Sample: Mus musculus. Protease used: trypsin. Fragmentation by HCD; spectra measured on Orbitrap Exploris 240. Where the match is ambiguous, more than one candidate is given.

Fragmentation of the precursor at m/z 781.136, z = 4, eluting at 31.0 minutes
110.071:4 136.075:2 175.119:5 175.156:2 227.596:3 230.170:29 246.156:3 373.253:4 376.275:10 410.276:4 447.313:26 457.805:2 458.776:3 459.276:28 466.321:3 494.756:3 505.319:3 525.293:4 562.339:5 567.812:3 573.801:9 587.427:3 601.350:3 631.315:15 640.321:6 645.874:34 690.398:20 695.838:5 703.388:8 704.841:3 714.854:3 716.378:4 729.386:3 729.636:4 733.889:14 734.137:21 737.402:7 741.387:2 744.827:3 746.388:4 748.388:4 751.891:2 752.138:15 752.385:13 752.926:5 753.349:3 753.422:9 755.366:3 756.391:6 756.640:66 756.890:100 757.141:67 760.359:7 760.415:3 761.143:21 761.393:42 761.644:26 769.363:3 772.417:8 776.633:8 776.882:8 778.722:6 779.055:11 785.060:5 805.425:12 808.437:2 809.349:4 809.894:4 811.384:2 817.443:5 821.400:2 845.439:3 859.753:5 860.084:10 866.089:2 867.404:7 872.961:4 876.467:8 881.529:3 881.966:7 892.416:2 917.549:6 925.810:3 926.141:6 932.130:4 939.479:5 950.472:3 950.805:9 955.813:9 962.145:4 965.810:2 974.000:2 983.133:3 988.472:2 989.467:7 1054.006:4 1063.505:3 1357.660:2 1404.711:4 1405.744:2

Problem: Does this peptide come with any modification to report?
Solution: Yes (a TMT 6/10/11-plex tag on the N-terminus, a TMT 6/10/11-plex tag on K1, carbamidomethylation on C6, phosphorylation on S7, a TMT 6/10/11-plex tag on K14 and a TMT 6/10/11-plex tag on K21).

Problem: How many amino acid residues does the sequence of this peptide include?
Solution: 21 amino acid residues.

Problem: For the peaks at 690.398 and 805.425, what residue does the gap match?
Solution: The residue mass of aspartate (D) is 115.027, which matches the gap of 115.027.

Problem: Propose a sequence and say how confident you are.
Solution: (tmt)-K(tmt)GTGDC(cam)S(ph)DEEVDGK(tmt)ADGADAK(tmt)
Match probability: 99%
Alternatives: none close

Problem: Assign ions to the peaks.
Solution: 756.890 [parent-H3PO4 4+ M+1], 757.141 [parent-H3PO4 4+ M+2], 756.640 [parent-H3PO4 4+], 645.874 [y9 2+], 230.170 [intact tag], 459.276 [b5 2+], 447.313 [y2], 690.398 [y5], 631.315 [b8-H3PO4 2+], 805.425 [y6], 376.275 [y1], 573.801 [b7-H3PO4 2+], 753.422 [y11 2+ M+1], 703.388 [y10 2+], 776.633 [parent-H2O 4+], 876.467 [y7], 776.882 [parent-NH3 4+], 867.404 [b12-H3PO4 2+], 760.359 [b10-H3PO4 2+], 881.966 [y13 2+], 917.549 [b5], 695.838 [b9-H3PO4 2+], 939.479 [y14 2+], 752.926 [y11 2+], 562.339 [y3], 817.443 [y12 2+], 373.253 [b3 2+], 1054.006 [y16-H3PO4 2+], 809.894 [b11-H3PO4 2+], 809.349 [b10 2+], 872.961 [y13-H2O 2+], 601.350 [int DGK(tmt)A], 744.827 [b9 2+], 587.427 [b1], 811.384 [b16 3+], 892.416 [b19 3+], 808.437 [y12-H2O 2+]

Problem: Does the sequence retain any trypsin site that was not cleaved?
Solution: 2 missed: after K1 and K14.

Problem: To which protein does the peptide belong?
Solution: Myosin-9 (Myh9, Q8VDD5), residues 1937 to 1957.